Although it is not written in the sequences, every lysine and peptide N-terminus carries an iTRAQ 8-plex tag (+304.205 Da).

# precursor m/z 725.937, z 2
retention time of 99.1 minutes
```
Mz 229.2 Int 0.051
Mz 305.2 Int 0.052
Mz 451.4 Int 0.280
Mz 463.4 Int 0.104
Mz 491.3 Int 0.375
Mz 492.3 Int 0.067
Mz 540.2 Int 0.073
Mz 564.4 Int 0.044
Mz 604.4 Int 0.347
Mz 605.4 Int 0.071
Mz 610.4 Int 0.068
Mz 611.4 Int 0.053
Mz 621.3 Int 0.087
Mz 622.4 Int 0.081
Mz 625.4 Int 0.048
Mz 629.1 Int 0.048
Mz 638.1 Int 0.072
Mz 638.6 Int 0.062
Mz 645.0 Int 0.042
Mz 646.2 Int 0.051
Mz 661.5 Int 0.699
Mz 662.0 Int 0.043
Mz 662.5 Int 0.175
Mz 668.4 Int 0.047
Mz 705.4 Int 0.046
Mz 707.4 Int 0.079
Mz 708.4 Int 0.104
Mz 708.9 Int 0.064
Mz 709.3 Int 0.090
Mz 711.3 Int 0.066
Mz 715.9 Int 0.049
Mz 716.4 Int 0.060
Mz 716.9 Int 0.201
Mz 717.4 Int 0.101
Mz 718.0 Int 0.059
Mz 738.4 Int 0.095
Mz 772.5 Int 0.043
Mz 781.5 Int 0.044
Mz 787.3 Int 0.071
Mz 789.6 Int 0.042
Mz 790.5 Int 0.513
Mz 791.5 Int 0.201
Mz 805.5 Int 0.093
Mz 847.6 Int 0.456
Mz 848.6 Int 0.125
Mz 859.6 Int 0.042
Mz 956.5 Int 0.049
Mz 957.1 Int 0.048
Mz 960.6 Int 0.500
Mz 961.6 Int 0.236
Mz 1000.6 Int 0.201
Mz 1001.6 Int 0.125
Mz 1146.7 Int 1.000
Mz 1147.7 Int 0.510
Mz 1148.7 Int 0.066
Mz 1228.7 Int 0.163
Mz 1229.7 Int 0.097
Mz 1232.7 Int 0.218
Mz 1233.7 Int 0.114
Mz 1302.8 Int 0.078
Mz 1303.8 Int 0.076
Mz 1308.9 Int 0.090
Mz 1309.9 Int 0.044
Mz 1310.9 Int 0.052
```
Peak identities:
451.4  y1 +K
564.4  y2 +I
661.5  y3 +P
847.6  y5 +GE
960.6  y6 +L
491.3  b1 +W
604.4  b2 +L
1000.6  b6
463.4  a1
790.5  y4 or b4
716.9  prec-H2O++
492.3  b1 isotope
605.4  b2 isotope
848.6  y5 isotope
961.6  y6 isotope
1001.6  b6 isotope
Peptide call: WLGEPIK
Assignment confidence: 95%
Monoisotopic mass: 1449.8805 Da
Matched intensity: 46%
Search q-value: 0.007
Residues the ladder does not order: G3-E4

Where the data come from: Sample organism: Rattus norvegicus. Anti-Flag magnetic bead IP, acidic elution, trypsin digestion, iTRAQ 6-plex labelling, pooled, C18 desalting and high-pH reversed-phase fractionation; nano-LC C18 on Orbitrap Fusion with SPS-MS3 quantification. Recorded for this sample: strain: Sprague Dawley; material: primary neonatal cardiomyocytes; treatment: anti-Flag immunoprecipitation; medium: DMEM/F12 with 10% fetal bovine serum; mixed conditions: 3 Flag-MEF2A transfected and 3 non-transfected control IPs. The protein sample was treated with trypsin for digestion. Instrument and fragmentation method: Orbitrap Fusion, CID. Fragment m/z values are accurate only to about 0.5.